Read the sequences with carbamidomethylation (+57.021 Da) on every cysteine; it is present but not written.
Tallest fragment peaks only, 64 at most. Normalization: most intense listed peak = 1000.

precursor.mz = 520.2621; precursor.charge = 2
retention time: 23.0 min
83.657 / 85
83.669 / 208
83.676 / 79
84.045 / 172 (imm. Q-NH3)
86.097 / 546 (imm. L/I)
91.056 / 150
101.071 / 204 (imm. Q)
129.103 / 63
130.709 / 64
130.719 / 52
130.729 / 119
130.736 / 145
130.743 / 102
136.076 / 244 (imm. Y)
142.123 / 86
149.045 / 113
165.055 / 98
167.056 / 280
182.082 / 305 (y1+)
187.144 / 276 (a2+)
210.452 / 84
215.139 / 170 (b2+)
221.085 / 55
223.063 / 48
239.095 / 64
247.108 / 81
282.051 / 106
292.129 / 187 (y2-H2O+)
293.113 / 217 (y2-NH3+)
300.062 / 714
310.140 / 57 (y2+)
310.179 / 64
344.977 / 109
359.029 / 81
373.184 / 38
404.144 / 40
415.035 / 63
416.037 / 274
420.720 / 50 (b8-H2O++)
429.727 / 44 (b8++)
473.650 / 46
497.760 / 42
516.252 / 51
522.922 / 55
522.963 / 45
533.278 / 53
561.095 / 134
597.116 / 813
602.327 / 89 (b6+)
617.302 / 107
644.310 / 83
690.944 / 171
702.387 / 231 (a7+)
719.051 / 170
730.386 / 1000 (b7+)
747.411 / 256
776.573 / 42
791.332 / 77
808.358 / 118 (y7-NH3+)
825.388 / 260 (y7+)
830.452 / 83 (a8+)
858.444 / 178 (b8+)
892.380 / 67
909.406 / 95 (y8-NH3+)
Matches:
- LTSRGSQQY	probable, 95%
Modified residues: none | Calculated mass: 1038.5094 Da | Precursor mass error: +0.2 ppm | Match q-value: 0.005

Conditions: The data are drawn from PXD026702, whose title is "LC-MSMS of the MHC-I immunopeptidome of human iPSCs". The sample was prepared from Homo sapiens. These peptides were analyzed without prior protease digestion. Acquisition instrument: Q Exactive HF.